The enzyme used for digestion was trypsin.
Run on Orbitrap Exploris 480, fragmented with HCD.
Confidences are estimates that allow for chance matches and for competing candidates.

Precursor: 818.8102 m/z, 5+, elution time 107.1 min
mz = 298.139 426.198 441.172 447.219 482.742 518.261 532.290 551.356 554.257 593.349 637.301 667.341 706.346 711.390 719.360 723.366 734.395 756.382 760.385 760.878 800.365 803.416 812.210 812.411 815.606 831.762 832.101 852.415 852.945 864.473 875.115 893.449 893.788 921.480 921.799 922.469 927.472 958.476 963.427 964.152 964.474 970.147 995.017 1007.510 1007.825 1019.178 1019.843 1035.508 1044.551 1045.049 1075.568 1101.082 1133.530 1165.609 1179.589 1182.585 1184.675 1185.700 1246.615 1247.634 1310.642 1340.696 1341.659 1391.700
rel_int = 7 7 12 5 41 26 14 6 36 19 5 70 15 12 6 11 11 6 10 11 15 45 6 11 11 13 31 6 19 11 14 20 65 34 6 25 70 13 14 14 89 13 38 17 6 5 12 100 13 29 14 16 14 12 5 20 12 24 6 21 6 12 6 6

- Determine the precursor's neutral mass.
  4089.015 Da; that is (m/z − 1.00728) times 5.

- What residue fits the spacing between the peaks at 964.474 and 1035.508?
  The difference is 71.034, which corresponds to alanine (A), residue mass 71.037.

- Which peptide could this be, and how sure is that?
  - TDSHILPEAAFQTGEYELVFHVGAWLDAQGHQAAKPR 99%

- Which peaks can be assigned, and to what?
  * 864.473 = y8
* 532.290 = y10(2+)
* 803.416 = y15(2+)
* 852.945 = y16(2+)
* 921.480 = y17(2+)
* 995.017 = y18(2+)
* 1044.551 = y19(2+)
* 1101.082 = y20(2+)
* 734.395 = y20(3+)
* 1165.609 = y21(2+)
* 831.762 = y22(3+)
* 893.788 = y24(3+)
* 927.472 = y25(3+)
* 970.147 = y26(3+)
* 1019.178 = y27(3+)
* 1179.589 = y32(3+)
* 441.172 = b4
* 554.257 = b5
* 667.341 = b6
* 893.449 = b8
* 447.219 = b8(2+)
* 964.474 = b9
* 482.742 = b9(2+)
* 1035.508 = b10
* 518.261 = b10(2+)
* 1182.585 = b11
* 1310.642 = b12
* 706.346 = b13(2+)
* 1007.510 = a10
* 298.139 = PEA internal
* 832.101 = y22(3+) 13C
* 1045.049 = y19(2+) 13C